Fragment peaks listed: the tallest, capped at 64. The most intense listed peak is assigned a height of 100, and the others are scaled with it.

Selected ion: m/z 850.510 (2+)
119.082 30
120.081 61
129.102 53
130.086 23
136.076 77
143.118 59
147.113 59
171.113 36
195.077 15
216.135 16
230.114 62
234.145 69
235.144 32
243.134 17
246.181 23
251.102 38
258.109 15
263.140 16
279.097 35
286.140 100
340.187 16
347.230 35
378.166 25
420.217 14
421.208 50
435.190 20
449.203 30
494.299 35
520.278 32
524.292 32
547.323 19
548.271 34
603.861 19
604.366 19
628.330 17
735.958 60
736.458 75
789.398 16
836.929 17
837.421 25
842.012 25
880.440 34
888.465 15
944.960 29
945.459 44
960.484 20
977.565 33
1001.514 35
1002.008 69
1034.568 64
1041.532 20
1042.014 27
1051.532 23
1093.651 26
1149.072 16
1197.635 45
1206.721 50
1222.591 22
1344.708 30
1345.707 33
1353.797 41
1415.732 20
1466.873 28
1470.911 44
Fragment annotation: y1 +K 147.113; y2 +S 234.145; y3 +L 347.230; y4 +F 494.299; y13 1470.911; y13^2 735.958; b2 +TQ 230.114; b10 1093.651; b10^2 547.323; b11 +L 1206.721; b11^2 603.861; b12 +F 1353.797; b13 +L 1466.873; y1-H2O 129.102; y1-NH3 130.086; y2-H2O 216.135; imm(F) 120.081; b11^2 M+1 604.366; y13^2 M+1 736.458
Candidate: TQPLAVRDVLLFLSK
Estimated probability: 0.90
PTMs: none; Elemental formula: C79H134N20O21; Explained intensity: 36%; Bond coverage: 6 of 14; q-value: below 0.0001; Protein: NAD-dependent epimerase/dehydratase (Celly_3164, F0RE26); Observed mass: 1699.005 Da; Residues the ladder does not order: T1-Q2, P3-L10
Likely also present: GLDYVIESGEAAFYGPKLDFMVK/3 at m/z 850.42, with b2 171.113; y2 246.181; b3 286.140; b4 449.203; y4 524.292; b5 548.271; y9 1034.568; y10 1197.635; y11 1344.708

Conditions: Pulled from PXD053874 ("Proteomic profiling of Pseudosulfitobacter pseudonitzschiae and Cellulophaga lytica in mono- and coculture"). The study covers Cellulophaga lytica and Pseudosulfitobacter pseudonitzschiae. Experimental condition: material: cells from agar colonies; medium: RMAR agar (1.2% agar). Enzyme used for proteolysis: trypsin. The peptide ions were fragmented by HCD; the mass spectrometer was Orbitrap Exploris 480.